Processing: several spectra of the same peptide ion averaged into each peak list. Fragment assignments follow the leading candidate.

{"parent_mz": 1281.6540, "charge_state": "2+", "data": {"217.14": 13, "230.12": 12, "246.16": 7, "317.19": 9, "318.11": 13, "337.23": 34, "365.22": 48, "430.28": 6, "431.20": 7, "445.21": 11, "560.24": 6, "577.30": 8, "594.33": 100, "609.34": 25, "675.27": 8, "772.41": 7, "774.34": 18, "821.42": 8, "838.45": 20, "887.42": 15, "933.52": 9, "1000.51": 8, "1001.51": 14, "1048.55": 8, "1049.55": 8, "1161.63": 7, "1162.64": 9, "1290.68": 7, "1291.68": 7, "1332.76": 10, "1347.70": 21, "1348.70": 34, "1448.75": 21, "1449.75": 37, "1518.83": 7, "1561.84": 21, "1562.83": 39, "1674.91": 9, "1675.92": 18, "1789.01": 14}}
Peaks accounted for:
246.16	y(2) +AR
317.19	y(3) +A
430.28	y(4) +L
1049.55	y(9)
1162.64	y(10) +L
1348.70	y(12) +GE
1449.75	y(13) +T
1562.83	y(14) +I
1675.92	y(15) +I
838.45	y(15)++
318.11	b(3) +DMA
431.20	b(4) +L
560.24	b(5) +E
675.27	b(6) +D
774.34	b(7) +V
887.42	b(8) +L
1000.51	b(9) +I
445.21	int MALE
Best match: DMALEDVLIITGELDEN[+0.9840]LFLAAR
Certainty: high
Formula: C113H184N26O39S
Matched intensity: 40%
Bonds covered: 14 of 22
Source protein: Large ribosomal subunit protein uL4 (rplD, P60723)

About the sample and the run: Origin (species): Escherichia coli. Fragmentation technique: HCD.